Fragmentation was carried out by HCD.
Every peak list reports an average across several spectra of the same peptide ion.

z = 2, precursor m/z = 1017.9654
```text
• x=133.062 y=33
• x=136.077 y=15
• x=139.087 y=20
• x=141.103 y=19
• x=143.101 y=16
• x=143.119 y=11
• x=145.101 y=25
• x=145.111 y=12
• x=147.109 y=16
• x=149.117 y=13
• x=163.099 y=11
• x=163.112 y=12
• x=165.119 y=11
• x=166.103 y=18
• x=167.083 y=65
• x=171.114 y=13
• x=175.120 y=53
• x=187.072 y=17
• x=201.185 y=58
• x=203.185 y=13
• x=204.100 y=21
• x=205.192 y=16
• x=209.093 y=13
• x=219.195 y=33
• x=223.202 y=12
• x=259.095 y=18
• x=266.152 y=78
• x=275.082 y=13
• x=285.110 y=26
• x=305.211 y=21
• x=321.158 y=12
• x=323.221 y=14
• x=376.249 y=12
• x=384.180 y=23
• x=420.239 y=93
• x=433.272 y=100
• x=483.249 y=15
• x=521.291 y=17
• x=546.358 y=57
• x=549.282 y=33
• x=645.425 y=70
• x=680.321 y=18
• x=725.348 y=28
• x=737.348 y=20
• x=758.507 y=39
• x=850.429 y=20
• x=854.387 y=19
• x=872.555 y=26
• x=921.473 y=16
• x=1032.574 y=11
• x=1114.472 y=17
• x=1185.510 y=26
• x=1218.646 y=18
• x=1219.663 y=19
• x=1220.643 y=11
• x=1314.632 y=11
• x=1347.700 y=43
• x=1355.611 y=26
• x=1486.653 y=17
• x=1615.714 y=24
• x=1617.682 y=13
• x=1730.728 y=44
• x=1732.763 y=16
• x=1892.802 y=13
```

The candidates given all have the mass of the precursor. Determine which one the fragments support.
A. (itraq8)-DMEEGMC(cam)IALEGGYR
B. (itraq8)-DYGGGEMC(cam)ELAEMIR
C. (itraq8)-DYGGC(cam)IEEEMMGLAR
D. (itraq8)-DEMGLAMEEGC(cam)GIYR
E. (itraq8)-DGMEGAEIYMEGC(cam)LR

Final answer: D, (itraq8)-DEMGLAMEEGC(cam)GIYR. Compare the matched b and y ions: 5 for A, 3 for B, 3 for C, 14 for D and 4 for E.

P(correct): 0.99
Matched peaks: 136.077: Y immonium, 175.120: y1+, 275.082: int(GC(cam)G), 305.211: intact tag, 321.158: y2-NH3+, 420.239: b1+, 521.291: a2+, 549.282: b2+, 680.321: b3+, 725.348: y6+, 737.348: b4+, 850.429: b5+, 854.387: y7+, 921.473: b6+, 1114.472: y9+, 1185.510: y10+, 1355.611: y12+, 1486.653: y13+, 1615.714: y14+